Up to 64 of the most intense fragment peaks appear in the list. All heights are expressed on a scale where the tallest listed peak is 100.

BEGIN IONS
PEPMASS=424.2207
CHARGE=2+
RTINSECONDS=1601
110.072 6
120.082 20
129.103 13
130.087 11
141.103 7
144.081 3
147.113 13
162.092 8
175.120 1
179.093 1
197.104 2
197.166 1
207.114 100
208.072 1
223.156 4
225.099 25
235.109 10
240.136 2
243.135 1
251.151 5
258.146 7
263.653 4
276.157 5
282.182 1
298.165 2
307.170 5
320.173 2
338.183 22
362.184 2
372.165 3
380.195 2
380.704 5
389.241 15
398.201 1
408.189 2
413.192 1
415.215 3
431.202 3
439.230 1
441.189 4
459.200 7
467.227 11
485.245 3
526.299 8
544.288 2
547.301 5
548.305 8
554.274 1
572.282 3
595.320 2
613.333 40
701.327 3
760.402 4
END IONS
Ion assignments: y1 +K 147.113, y2 +E 276.157, y3 +I 389.241, y4 +H 526.299, y4^2 263.653, y5 +S 613.333, y5^2 307.170, y6 +F 760.402, y6^2 380.704, b2 +SF 235.109, b4 +SH 459.200, b5 +I 572.282, b6 +E 701.327, y1-18 129.103, y1-17 130.087, y2-18 258.146, y5-18 595.320, y5-18^2 298.165, b4-18 441.189, b5-18 554.274, a2 207.114, a4 431.202, a5 544.288, precursor-18^2 415.215, int SH-28 197.104, int HI-28 223.156, int SH 225.099, int IE 243.135, int HI 251.151, int SHI-18 320.173, int SHI 338.183, int HIE-18 362.184, int FSH 372.165, int HIE 380.195, int SHIE 467.227, imm(H) 110.072, imm(F) 120.082
Rank 1: SFSHIEK (very high, 99%)
Elemental formula: C38H58N10O12
Calculated monoisotopic mass: 846.4236 Da
Mass error: +3.9 ppm
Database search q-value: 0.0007
From protein: Cyclic GMP-AMP synthase (CGAS, Q8N884)
Cleavage: one end was not made by the enzyme

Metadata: The sample comes from Homo sapiens. Protein cleavage by trypsin. How were the spectra acquired? On Q Exactive, using HCD.